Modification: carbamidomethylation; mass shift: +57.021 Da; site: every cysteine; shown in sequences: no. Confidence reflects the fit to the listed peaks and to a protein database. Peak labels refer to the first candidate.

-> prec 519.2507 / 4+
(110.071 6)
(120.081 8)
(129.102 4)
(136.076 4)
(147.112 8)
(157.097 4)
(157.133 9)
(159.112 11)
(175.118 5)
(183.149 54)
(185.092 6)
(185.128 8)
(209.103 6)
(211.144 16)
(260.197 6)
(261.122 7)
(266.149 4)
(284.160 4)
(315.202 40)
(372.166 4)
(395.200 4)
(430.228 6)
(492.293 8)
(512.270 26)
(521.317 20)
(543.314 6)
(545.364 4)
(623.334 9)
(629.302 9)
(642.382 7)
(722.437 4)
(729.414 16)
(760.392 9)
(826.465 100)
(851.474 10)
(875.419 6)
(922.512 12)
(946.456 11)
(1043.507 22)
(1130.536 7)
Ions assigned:
mz,ion
110.07,imm H
120.08,imm F
136.08,imm Y
159.11,a2+
175.12,y1+
372.17,internal AHY
395.20,b4+
492.29,y4+
623.33,y5+
629.30,b6+
760.39,y6+
875.42,y7+
946.46,y8+
1043.51,y9+
1130.54,y10+
Assignment: SVAHYALSDSPADHMGFLR, secure, 99%
Intensity explained: 24%; Bonds covered: 10 of 18; Neutral mass: 2072.974 Da; Order not shown by the fragments: S1-H4, Y5-A6, L7-D9, G16-L18

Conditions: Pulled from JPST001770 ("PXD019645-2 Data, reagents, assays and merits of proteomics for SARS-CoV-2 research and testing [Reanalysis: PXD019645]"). Proteolytic enzyme: trypsin. Instrument | Orbitrap Fusion Lumos.